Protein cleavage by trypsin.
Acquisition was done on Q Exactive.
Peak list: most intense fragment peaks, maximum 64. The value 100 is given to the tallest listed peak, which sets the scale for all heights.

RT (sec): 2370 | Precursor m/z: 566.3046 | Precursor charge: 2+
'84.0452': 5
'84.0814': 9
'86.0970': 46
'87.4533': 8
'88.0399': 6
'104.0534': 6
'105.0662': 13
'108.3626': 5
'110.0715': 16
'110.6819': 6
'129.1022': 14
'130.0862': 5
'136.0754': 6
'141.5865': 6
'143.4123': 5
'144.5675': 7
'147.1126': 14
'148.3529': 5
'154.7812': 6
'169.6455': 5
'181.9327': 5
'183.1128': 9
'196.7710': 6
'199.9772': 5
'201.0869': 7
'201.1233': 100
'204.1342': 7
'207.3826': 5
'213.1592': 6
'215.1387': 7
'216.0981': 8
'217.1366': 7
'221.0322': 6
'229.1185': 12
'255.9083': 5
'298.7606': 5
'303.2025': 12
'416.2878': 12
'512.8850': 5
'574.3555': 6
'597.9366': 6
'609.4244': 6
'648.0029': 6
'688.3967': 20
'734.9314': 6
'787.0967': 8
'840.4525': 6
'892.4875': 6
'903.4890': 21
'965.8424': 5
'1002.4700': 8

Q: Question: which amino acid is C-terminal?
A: K = lysine.

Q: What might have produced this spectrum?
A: DISQNSAIGVK
P(correct): 99%
Other candidates: nothing close

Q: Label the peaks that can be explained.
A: [(84.05, "immonium Q-NH3"), (84.08, "immonium K-NH3"), (86.10, "immonium L/I"), (88.04, "a1"), (129.10, "y1-H2O"), (130.09, "y1-NH3"), (147.11, "y1"), (201.12, "a2"), (216.10, "SQ internal"), (229.12, "b2"), (303.20, "y3"), (416.29, "y4"), (574.36, "y6"), (688.40, "y7"), (903.49, "y9")]

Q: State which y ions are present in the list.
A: y1, y3, y4, y6, y7 and y9.

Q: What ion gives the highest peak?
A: Peak m/z 201.1233 -> a2: the first 2 residues (DI), charge 1+, minus CO.